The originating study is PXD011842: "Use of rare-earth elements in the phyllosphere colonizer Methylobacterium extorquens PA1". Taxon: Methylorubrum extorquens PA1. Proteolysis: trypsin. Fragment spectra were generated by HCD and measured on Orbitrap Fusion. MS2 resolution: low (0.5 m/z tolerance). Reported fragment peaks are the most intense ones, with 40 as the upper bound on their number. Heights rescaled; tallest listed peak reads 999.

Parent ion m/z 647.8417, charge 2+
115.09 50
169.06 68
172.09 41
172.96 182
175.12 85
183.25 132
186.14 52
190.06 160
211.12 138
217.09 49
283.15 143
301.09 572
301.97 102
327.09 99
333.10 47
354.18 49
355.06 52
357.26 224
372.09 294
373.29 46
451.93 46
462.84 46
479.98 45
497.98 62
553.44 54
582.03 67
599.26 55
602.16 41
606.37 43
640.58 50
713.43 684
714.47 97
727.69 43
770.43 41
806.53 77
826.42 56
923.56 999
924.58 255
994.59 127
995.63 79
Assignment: DGQAPLPLEQAR
Match confidence: 0.99
Mods: none
Elemental formula: C55H91N17O19
Calculated mass: 1293.6677 Da
Explained intensity: 72%
Bonds covered: 6 of 11
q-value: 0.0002
Measured neutral mass: 1293.669 Da
Stretches of unproven order: D1-G2, P7-A11
Assignments:
* 175.12 = y1
* 713.43 = y6
* 826.42 = y7
* 923.56 = y8
* 994.59 = y9
* 497.98 = y9++
* 172.96 = b2
* 301.09 = b3
* 372.09 = b4
* 599.26 = y5-NH3
* 283.15 = b3-H2O
* 354.18 = b4-H2O
* 355.06 = b4-NH3
* 357.26 = y6++ or y3-NH3
* 714.47 = y6 M+1
* 924.58 = y8 M+1
* 995.63 = y9 M+1